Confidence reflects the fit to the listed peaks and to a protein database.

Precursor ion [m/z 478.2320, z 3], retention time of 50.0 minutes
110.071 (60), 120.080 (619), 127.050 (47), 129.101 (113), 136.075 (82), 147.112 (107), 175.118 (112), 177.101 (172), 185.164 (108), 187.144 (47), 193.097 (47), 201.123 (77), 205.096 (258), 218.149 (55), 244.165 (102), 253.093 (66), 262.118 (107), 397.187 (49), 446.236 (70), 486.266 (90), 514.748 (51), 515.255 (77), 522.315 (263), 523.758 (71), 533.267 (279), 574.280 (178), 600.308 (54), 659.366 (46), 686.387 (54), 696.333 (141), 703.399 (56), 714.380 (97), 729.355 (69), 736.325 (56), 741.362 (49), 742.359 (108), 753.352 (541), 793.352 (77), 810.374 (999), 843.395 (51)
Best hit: GDITEEEHPIHR
Confidence: fairly high, 90%
Elemental formula: C60H93N19O22; Calculated mass: 1431.6743 Da; Share of listed intensity explained: 14%; Backbone bonds with an ion: 5 of 11; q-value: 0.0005; Neutral mass: 1431.674 Da
Matched peaks:
110.071: imm. H
175.118: y1
514.748: y8-H2O 2+
522.315: y4
523.758: y8 2+
574.280: y9 2+
659.366: y5
Probably co-isolated: FGGYSNNAK (2+), giving y1 147.112, b2 205.096, y2 218.149, b3 262.118, y4 446.236, y5 533.267, y6 696.333, y7 753.352, y8 810.374

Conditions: Proteins were digested with trypsin. The fragmentation method was HCD.